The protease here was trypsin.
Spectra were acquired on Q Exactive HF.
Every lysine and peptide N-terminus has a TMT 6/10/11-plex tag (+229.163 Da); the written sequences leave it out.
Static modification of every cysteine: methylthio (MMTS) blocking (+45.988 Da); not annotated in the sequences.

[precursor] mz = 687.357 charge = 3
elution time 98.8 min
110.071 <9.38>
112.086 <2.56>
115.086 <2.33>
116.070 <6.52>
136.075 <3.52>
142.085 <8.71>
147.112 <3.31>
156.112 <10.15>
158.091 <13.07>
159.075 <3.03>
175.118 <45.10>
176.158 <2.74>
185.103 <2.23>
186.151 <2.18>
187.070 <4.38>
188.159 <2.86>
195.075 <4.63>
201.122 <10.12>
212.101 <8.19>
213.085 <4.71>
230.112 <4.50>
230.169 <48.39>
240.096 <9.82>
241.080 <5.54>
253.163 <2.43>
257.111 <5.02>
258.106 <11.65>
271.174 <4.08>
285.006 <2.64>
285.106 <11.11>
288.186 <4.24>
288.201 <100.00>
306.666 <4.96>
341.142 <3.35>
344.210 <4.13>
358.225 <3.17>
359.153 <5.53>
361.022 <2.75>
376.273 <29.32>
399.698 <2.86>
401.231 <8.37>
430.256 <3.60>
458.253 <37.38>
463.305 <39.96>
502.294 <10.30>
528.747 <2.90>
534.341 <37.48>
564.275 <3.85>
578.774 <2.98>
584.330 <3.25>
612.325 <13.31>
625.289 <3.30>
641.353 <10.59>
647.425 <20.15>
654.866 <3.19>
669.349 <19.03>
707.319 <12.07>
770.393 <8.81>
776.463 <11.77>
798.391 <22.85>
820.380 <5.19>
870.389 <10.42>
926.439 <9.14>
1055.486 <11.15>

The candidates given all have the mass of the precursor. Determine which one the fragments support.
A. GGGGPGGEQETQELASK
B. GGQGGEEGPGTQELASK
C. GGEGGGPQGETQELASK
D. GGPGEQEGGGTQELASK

GGGGPGGEQETQELASK, option A.

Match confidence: 0.99
Interpreted peaks: internal GGP 212.101, intact tag 230.169, internal PGGE 341.142, b2+ 344.210, internal QET 359.153, y1+ 376.273, b3+ 401.231, a4+ 430.256, b4+ 458.253, y2+ 463.305, y3+ 534.341, a6+ 584.330, b6+ 612.325, a7+ 641.353, y4+ 647.425, b7+ 669.349, a8+ 770.393, y5+ 776.463, b8+ 798.391, b9+ 926.439, b10+ 1055.486